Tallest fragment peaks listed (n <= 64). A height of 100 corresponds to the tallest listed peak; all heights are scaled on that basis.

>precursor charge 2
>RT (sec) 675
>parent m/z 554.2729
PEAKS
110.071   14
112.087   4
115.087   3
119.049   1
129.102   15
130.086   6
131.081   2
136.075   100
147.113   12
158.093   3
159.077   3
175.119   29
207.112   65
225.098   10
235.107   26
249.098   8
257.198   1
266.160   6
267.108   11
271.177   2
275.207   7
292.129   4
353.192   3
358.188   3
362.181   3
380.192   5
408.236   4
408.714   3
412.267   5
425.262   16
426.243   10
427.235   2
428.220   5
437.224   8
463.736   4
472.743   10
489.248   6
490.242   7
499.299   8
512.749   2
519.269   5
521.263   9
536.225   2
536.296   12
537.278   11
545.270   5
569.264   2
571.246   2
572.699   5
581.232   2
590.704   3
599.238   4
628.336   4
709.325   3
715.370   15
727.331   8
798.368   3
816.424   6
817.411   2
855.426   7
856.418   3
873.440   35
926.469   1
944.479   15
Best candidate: YAGTSESHKK [0.99]
Mods: none | Chemical formula: C47H74N14O17 | Mass error: -4.0 ppm | Intensity explained: 69% | Taxon: Homo sapiens | Neutral mass: 1106.531 Da | Order taken from the database: none
Ions assigned:
  147.11 y1
  275.21 y2
  412.27 y3
  499.30 y4
  628.34 y5
  715.37 y6
  358.19 y6^2
  816.42 y7
  408.71 y7^2
  873.44 y8
  437.22 y8^2
  944.48 y9
  472.74 y9^2
  235.11 b2
  292.13 b3
  129.10 y1-18
  130.09 y1-17
  257.20 y2-18
  855.43 y8-18
  856.42 y8-17
  428.22 y8-18^2
  926.47 y9-18
  463.74 y9-18^2
  207.11 a2
  545.27 parent-18^2
  131.08 int. GT-28
  159.08 int. GT
  225.10 int. SH
  266.16 int. HK
  353.19 int. SHK
  110.07 Imm-H
  136.08 Imm-Y

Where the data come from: The sample was prepared from Homo sapiens. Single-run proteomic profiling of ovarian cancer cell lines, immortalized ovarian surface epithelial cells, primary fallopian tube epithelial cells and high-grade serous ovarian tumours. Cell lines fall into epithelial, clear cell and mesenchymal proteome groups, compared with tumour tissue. Experimental condition: material: cell line; strain: TYKNUCP. Enzymatic digestion was performed using trypsin. Peptides were fragmented with HCD.